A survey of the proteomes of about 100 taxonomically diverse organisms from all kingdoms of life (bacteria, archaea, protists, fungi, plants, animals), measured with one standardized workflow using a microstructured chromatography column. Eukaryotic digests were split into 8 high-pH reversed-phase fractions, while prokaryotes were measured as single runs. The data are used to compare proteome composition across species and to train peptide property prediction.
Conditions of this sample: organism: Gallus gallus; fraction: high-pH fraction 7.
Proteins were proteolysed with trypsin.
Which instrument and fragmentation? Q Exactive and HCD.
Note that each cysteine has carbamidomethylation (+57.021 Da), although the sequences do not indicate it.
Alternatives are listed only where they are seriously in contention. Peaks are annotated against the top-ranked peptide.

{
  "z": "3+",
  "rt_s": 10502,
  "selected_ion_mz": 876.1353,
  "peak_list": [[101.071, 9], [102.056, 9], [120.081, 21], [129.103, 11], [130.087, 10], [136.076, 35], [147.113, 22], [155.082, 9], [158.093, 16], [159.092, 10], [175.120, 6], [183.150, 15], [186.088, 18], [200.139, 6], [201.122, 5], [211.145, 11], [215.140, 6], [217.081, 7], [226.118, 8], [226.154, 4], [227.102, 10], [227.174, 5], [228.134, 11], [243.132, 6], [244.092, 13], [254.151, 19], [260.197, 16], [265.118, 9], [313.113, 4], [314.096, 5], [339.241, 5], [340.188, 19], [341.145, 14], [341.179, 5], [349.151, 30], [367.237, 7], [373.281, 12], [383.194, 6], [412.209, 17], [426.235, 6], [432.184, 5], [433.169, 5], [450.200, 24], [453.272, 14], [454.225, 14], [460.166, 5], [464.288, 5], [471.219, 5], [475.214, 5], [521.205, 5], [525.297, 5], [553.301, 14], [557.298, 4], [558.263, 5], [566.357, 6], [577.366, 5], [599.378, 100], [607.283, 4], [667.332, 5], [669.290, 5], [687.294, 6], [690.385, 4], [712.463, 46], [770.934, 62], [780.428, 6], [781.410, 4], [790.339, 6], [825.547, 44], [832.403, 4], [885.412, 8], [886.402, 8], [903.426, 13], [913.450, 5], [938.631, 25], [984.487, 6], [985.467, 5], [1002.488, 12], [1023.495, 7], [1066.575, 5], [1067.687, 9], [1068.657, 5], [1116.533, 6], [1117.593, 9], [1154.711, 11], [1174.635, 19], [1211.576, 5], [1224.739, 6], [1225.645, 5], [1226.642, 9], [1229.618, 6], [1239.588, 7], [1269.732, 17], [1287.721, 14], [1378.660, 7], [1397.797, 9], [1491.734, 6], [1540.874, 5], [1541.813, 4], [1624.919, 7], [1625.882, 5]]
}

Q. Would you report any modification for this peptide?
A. Nope.

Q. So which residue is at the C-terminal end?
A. K, that is, lysine.

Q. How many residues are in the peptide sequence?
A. The peptide is 24 residues long.

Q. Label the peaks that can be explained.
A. y1 at 147.11; y2 at 260.20; y3 at 373.28; y5 at 599.38; y6 at 712.46; y7 at 825.55; y8 at 938.63; y10 at 1154.71; y11 at 1269.73; y12 at 1397.80; y15 at 1624.92; b2 at 186.09; b3 at 349.15; b4 at 450.20; b7 at 790.34; b8 at 903.43; b9 at 1002.49; b11 at 1116.53; b12 at 1229.62; y1-18 at 129.10; y1-17 at 130.09; b4-18 at 432.18; b4-17 at 433.17; b8-18 at 885.41; b8-17 at 886.40; b9-18 at 984.49; b9-17 at 985.47; a2 at 158.09; int LP-28 at 183.15; int LP at 211.15; int SE at 217.08; int PQ at 226.12; int PE at 227.10; int IL at 227.17; int GGI at 228.13; int QD at 244.09; int YT at 265.12; int LPE at 340.19; int PQD at 341.15; int LLPE at 453.27; int QDSE at 460.17; int PQDIV at 553.30; imm(Q) at 101.07; imm(E) at 102.06; imm(Y) at 136.08

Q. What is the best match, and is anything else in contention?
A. NAYTPQDIVGGIQDSEILLPELLK - 0.99

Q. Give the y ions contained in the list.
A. y1, y2, y3, y5, y6, y7, y8, y10, y11, y12 and y15.

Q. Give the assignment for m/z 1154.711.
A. The ion observed at m/z 1154.711 is y10. It represents the last 10 residues (SEILLPELLK), charge 1+.

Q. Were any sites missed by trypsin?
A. Zero.